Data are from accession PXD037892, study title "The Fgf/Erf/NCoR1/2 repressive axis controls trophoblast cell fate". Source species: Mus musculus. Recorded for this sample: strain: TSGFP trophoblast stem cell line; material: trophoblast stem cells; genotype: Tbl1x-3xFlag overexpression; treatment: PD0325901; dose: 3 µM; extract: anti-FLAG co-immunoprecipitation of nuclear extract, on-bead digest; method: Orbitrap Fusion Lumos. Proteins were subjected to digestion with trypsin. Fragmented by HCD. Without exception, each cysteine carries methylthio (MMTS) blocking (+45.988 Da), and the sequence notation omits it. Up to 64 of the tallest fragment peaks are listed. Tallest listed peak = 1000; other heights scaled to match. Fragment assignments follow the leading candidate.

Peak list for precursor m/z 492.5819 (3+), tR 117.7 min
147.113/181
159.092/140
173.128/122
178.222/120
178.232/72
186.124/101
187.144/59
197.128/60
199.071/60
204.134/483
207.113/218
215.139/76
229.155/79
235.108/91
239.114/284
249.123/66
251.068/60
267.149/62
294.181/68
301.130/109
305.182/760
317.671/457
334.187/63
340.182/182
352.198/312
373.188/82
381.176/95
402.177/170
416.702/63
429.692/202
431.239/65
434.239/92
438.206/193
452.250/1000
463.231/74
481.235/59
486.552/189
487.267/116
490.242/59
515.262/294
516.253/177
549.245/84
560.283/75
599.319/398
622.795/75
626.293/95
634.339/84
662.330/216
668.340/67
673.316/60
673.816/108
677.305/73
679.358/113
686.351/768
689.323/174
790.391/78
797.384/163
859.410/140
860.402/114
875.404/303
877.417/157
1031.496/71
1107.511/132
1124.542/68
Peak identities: y1 +K 147.113, y2 +G 204.134, y3 +T 305.182, y4 +F 452.250, y5 +F 599.319, y6 +S 686.351, y9 +YFQ 1124.542, b2 +LT 215.139, b3 +H 352.198, b4 +Y 515.262, b5 +F 662.330, b6 +Q 790.391, b7 +S 877.417, y2-H2O 186.124, y4-H2O 434.239, y6-H2O 668.340, y7-NH3 797.384, y9-NH3 1107.511, y10-NH3++ 622.795, y11-NH3++ 673.316, b2-H2O 197.128, b3-H2O 334.187, b7-H2O 859.410, a2 187.144, a4 487.267, a5 634.339, internal SF-CO 207.113, internal SF 235.108, internal TH 239.114, internal FT 249.123, internal HY 301.130, internal THY 402.177, internal THYF 549.245
Putative peptide: LTHYFQSFFTGK
Reliability: 0.99
Mods: none
Calculated mass: 1474.7245 Da
Error: -0.4 ppm
Intensity explained: 65%
Bond coverage: 10 of 11
Protein: Kinesin-like protein KIF20B (Kif20b, Q80WE4)
Protein's organism: Mus musculus
Measured neutral mass: 1474.724 Da